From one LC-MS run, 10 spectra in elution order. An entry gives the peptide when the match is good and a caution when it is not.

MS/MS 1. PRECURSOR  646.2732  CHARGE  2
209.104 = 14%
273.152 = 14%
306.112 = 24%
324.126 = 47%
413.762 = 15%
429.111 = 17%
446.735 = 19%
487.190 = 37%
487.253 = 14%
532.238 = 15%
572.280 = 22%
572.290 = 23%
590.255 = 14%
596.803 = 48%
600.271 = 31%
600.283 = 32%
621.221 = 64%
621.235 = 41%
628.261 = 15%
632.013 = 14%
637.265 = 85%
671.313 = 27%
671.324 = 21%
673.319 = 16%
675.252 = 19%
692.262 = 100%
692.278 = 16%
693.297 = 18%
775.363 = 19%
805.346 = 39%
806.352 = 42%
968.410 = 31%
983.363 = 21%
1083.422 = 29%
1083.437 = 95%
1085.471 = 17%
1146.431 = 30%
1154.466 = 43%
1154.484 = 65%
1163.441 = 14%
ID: HADYIASY(ph)GSK
Confidence: secure
Lower-ranked matches: none in contention
Formula: C54H79N14O21P
Matched intensity: 56%
From protein: Geranylgeranyl transferase type-2 subunit beta (RABGGTB, P53611)
Fragment matches:
209.104,b2
273.152,y3-H2O
324.126,b3
487.190,b4
572.280,a5
600.283,b5
621.221,y5
637.265,precursor-H2O²⁺
671.313,b6
675.252,y6-NH3
692.262,y6
805.346,y7
968.410,y8
983.363,b8-H2O
1083.437,y9
1154.484,y10

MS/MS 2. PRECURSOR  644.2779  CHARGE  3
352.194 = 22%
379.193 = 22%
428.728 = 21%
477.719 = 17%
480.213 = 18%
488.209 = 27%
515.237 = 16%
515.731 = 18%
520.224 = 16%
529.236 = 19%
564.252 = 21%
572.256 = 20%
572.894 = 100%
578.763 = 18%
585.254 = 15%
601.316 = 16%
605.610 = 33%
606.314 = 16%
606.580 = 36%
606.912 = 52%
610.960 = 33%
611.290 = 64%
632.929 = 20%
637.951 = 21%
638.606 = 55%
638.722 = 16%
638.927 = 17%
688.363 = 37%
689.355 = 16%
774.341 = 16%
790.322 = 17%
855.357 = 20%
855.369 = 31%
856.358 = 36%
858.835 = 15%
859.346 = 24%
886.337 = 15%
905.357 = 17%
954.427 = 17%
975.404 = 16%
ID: LTHFDHYNQY(ph)EQQK
Confidence: uncertain
Lower-ranked matches: none in contention
Fragment matches:
352.194,b3
515.237,y4-NH3
572.894,y12³⁺
578.763,b9²⁺
606.580,y13³⁺
606.912,y13³⁺ 13C
638.606,precursor-NH3³⁺
790.322,y11²⁺
858.835,y12²⁺
886.337,y6-NH3

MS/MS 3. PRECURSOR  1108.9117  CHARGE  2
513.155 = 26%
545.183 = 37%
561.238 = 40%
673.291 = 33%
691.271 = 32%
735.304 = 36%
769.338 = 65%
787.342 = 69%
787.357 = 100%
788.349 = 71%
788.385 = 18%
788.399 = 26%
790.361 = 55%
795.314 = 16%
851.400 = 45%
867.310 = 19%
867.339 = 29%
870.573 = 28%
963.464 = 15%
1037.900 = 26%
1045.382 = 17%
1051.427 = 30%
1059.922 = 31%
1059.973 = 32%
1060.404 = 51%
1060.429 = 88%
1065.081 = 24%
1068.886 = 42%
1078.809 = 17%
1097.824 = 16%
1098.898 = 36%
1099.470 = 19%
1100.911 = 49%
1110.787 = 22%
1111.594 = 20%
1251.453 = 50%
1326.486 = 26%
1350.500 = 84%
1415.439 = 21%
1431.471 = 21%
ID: GSSEQAESDNMDVPPEDDS(ph)K
Confidence: uncertain
Lower-ranked matches: none in contention
Fragment matches:
769.338,y7-H3PO4
867.310,y7
1059.922,precursor-H3PO4²⁺
1251.453,b12
1326.486,y11
1350.500,b13

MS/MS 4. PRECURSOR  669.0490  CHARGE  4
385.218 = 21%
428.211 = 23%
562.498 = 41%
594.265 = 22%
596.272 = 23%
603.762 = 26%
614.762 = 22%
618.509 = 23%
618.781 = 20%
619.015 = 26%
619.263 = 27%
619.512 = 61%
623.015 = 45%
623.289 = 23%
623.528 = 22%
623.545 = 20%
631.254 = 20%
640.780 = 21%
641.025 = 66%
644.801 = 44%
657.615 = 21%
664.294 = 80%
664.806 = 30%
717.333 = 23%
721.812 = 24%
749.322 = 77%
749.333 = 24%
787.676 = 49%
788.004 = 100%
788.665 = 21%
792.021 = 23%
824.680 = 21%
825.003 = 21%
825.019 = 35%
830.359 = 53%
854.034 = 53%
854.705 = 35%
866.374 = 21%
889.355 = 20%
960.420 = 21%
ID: LAQDPY(ph)RLGHDPYRLGHDAY(ph)R
Confidence: uncertain
Lower-ranked matches: LAQDPY(ph)RLGHDPY(ph)RLGHDAYR (outside chance)
From protein: Protein SON (SON, P18583)
Fragment matches, assuming the first:
428.211,b4
623.015,y19⁴⁺
640.780,y20⁴⁺
664.294,y10²⁺
664.806,precursor-NH3⁴⁺
721.812,y11²⁺
749.333,y17³⁺
787.676,y18³⁺
788.004,y18³⁺ 13C
830.359,y19³⁺
854.034,y20³⁺
866.374,y14-H2O²⁺

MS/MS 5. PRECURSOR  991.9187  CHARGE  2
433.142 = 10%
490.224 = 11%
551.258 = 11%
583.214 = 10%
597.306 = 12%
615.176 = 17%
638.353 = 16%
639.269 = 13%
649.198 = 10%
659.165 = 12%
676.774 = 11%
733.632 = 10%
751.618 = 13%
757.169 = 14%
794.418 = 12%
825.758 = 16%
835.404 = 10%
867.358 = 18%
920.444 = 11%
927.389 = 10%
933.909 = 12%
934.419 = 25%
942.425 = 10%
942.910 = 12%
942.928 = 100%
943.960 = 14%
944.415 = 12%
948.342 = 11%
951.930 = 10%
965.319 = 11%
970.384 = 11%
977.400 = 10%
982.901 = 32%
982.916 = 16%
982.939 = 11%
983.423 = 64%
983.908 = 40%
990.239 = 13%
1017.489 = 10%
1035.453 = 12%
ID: ERVPDSPS(ph)PAPS(ph)LEEGR
Confidence: uncertain
Lower-ranked matches: ERVPDS(ph)PSPAPS(ph)LEEGR (outside chance)
From protein: Dachshund homolog 1 (DACH1, Q9UI36)
Fragment matches, assuming the first:
490.224,y4
597.306,b5
867.358,y7
927.389,y16²⁺
942.928,precursor-H3PO4²⁺
982.916,precursor-H2O²⁺
1035.453,y9

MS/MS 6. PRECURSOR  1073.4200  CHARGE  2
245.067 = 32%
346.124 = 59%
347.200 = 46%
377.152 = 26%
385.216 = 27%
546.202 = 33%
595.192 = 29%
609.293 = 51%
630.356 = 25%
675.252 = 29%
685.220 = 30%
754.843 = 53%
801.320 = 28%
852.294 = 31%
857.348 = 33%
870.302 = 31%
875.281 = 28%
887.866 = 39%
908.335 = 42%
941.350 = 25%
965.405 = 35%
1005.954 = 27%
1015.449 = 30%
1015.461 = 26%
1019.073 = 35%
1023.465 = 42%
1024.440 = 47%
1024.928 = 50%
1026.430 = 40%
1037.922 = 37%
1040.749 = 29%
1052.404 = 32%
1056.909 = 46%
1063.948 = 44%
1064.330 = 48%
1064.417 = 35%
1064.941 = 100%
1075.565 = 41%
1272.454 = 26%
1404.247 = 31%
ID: TDEEAEGPY(ph)SDNEMLTHK
Confidence: uncertain
Lower-ranked matches: TDEEAEGPYS(ph)DNEMLTHK (outside chance)
Fragment matches, assuming the first:
346.124,b3
385.216,y3
546.202,b5
675.252,b6
1024.440,precursor-H3PO4²⁺
1064.417,precursor-H2O²⁺

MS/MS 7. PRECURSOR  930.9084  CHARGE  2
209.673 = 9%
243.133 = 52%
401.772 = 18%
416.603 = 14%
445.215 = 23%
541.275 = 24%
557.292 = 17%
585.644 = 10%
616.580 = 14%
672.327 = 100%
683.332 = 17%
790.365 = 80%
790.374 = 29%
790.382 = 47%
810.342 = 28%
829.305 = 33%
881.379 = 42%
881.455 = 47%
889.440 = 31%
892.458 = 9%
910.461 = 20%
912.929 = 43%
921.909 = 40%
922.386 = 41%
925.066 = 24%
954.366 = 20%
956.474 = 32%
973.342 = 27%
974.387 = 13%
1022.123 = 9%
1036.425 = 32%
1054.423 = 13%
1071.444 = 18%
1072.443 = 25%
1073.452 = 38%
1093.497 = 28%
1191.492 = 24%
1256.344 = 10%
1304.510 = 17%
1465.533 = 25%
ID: LESNLDGY(ph)VPTSDSQR
Confidence: probable
Lower-ranked matches: none in contention
Formula: C74H118N21O33P
Matched intensity: 40%
From protein: Activity-regulated cytoskeleton-associated protein (ARC, Q7LC44)
Fragment matches:
243.133,b2
445.215,y8²⁺
557.292,b5
672.327,b6
790.365,y7
889.440,y8
921.909,precursor-H2O²⁺
922.386,precursor-NH3²⁺
954.366,b8-H2O
1054.423,b9-NH3
1071.444,b9
1304.510,y11

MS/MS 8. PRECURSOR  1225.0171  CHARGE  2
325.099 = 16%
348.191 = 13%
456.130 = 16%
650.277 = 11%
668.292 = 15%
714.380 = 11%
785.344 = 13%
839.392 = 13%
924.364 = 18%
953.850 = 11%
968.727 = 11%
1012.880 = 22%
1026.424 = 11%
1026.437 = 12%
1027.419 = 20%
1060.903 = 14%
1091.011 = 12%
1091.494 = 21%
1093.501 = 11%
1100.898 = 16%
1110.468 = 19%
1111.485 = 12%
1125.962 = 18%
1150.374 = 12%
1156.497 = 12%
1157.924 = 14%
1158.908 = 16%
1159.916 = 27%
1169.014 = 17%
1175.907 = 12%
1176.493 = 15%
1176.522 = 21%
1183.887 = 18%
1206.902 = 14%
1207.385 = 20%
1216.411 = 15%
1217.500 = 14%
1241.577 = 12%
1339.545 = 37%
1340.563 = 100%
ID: YLAEDSNMSVPSEPSS(ph)PQSSTR
Confidence: outside chance
Lower-ranked matches: YLAEDSNMSVPSEPSSPQSS(ph)TR (outside chance); YLAEDSNMSVPSEPSSPQS(ph)STR (outside chance); YLAEDSNMSVPSEPS(ph)SPQSSTR (outside chance)
Fragment matches, assuming the first:
348.191,b3
924.364,b8
1026.424,y9
1110.468,b10
1241.577,y12-H3PO4
1339.545,y12

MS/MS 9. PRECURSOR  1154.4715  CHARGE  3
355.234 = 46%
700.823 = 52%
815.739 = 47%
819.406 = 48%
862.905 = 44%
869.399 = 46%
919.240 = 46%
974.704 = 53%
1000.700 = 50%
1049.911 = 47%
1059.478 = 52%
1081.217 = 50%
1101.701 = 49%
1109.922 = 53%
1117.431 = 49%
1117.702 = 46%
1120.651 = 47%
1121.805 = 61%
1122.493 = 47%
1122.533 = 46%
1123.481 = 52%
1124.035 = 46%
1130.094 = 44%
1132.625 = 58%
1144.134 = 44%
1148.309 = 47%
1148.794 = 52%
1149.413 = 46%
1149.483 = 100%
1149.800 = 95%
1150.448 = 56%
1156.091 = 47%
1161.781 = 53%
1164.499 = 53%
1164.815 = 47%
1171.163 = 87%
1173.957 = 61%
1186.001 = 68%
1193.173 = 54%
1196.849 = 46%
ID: FRENPDQVEPEDGS(ph)DVS(ph)PGPNSEDSIEEVK
Confidence: outside chance
Lower-ranked matches: FRENPDQVEPEDGSDVS(ph)PGPNS(ph)EDSIEEVK (outside chance)
Fragment matches, assuming the first:
700.823,y13²⁺
819.406,y7
869.399,b7-H2O
1121.805,precursor-H3PO4³⁺
1148.794,precursor-NH3³⁺
1173.957,y21²⁺

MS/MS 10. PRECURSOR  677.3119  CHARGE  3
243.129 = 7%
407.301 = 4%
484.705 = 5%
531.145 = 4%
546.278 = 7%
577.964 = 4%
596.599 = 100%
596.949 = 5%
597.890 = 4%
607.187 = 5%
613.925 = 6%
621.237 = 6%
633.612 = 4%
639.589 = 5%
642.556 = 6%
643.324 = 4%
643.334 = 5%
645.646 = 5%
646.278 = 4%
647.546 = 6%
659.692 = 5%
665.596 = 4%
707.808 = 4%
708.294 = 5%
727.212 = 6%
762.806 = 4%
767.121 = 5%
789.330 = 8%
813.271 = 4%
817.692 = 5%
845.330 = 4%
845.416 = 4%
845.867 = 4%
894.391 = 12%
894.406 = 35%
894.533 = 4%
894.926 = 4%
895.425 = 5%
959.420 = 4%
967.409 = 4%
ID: LEPLYNRY(ph)EEPNAWR
Confidence: favoured
Lower-ranked matches: LEPLY(ph)NRYEEPNAWR (outside chance)
From protein: ATP-dependent RNA helicase DHX8 (DHX8, Q14562)
Fragment matches, assuming the first:
243.129,b2
546.278,y4
596.599,y13³⁺
643.334,y5
707.808,y10²⁺
789.330,y11²⁺
845.867,y12²⁺
894.406,y13²⁺

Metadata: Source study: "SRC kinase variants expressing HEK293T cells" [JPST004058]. Source species: Homo sapiens. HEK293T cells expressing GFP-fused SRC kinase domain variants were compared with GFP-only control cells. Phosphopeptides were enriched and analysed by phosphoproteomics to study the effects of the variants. Protease for the digest: trypsin.